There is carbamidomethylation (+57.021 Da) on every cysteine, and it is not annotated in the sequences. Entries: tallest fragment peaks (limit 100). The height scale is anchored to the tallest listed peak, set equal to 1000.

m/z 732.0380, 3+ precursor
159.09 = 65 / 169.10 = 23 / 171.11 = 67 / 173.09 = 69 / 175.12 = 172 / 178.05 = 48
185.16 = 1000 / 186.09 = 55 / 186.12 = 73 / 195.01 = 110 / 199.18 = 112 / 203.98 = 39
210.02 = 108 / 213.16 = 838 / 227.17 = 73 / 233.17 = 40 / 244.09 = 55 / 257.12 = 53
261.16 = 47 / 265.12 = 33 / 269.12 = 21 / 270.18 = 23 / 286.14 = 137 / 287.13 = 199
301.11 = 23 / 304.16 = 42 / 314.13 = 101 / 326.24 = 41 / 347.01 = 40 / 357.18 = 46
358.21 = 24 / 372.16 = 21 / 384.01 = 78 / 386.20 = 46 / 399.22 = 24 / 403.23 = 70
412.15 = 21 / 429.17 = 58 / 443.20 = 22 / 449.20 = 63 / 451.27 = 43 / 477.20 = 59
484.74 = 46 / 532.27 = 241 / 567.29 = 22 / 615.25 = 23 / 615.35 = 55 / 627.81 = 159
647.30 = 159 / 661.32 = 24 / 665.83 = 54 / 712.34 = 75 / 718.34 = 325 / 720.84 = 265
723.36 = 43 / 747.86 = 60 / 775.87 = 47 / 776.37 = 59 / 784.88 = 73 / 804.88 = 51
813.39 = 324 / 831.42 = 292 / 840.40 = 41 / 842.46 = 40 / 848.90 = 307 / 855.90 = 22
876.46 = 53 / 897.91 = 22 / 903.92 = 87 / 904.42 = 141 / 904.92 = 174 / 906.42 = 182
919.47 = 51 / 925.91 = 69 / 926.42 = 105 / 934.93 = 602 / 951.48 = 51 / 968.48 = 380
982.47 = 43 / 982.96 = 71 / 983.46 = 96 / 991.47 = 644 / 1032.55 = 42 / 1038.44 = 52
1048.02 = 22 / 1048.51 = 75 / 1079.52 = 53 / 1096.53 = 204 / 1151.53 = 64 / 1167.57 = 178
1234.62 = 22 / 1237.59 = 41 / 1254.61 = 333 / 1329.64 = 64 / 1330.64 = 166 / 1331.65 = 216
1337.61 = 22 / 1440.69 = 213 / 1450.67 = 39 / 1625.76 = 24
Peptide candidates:
1. VLLGDAGQWSAQHLADEVER, 0.99
Molecular formula: C95H148N28O32
Calculated monoisotopic mass: 2193.0814 Da
Intensity explained: 75%
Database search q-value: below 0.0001
Protein's organism: Pseudomonas aeruginosa
Precursor neutral mass: 2193.092 Da
Residues whose order the peaks leave open: none
Annotated peaks: imm W at 159.09, internal LG at 171.11, y(1) at 175.12, a(2) at 185.16, internal GQ at 186.09, internal LL-28 at 199.18, b(2) at 213.16, internal LL at 227.17, internal GDA at 244.09, internal AGQ at 257.12, internal LGD at 286.14, y(2)-17 at 287.13, internal GDAG at 301.11, y(2) at 304.16, b(3) at 326.24, internal LGDA at 357.18, y(3)-17 at 386.20, internal LLGD at 399.22, y(3) at 403.23, internal AGQW at 443.20, y(8)^2 at 484.74, y(4) at 532.27, y(11)^2 at 627.81, y(5) at 647.30, y(18)^3 at 661.32, y(12)-17^2 at 712.34, y(6) at 718.34, y(12)^2 at 720.84, y(13)-18^2 at 775.87, y(13)-17^2 at 776.37, y(13)^2 at 784.88, y(14)-17^2 at 804.88, y(14)^2 at 813.39, y(7) at 831.42, y(15)^2 at 848.90, y(16)-17^2 at 897.91, y(16)^2 at 906.42, y(17)-18^2 at 925.91, y(17)-18^2 13C at 926.42, y(17)^2 at 934.93, y(8) at 968.48, y(18)-18^2 at 982.47, y(18)-17^2 at 982.96, y(18)-17^2 13C at 983.46, y(18)^2 at 991.47, y(19)^2 at 1048.02, y(9) at 1096.53, y(10) at 1167.57, y(11) at 1254.61, y(12) at 1440.69, y(14) at 1625.76

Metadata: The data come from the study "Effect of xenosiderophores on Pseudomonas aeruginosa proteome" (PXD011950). The sample was obtained from Pseudomonas aeruginosa PAO1. Experimental condition: strain: PAO1; material: cell lysate; medium: iron-starvation medium. The protease used was trypsin. The experiment used Q Exactive as its mass spectrometer.